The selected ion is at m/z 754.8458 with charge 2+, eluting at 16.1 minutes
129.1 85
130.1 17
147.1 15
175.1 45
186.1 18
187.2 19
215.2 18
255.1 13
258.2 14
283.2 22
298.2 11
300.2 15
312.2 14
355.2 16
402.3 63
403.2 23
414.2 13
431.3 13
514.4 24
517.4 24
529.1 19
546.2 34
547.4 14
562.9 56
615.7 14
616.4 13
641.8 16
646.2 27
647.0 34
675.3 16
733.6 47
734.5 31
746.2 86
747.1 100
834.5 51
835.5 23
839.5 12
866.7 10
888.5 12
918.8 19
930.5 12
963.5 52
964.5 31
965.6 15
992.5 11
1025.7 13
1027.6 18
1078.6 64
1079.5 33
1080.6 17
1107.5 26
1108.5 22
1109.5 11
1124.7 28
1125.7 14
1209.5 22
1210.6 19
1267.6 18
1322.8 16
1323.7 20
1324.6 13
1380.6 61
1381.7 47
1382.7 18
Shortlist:
1. KGNMDETCIDQVR, confident
Bonds covered: 10 of 12; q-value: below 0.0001; Organism: Mus musculus; Neutral mass: 1507.677 Da; Order not shown by the fragments: C8-I9, Q11-V12
Assignments:
ion	m/z
parent-18(2+)	746.2
y9	1078.6
y3	402.3
y12	1380.6
y8	963.5
y7	834.5
y12 13C	1381.7
y6	733.6
y1	175.1
b5	546.2
y9 13C	1079.5
y8 13C	964.5
b10	1107.5
y4	517.4
y7 13C	835.5
y3 13C	403.2
b3-17	283.2
b10 13C	1108.5
y10	1209.5
y11	1323.7
y10 13C	1210.6
b2	186.1
b6	675.3
b3	300.2
b5 13C	547.4
b4	431.3
y11 13C	1324.6
b4-17	414.2
b9	992.5

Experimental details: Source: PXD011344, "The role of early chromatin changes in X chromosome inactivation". In terms of species, the sample is from Mus musculus. Conditions of this sample: strain: TX1072 female embryonic stem cell line or derived clone; material: embryonic stem cell nuclear extract; extract: anti-FLAG immunoprecipitation, on-bead digest. Protein digestion was performed with trypsin. Note that the data were acquired on Orbitrap Fusion with HCD fragmentation. Fragment masses are of low resolution, good to about 0.5 m/z.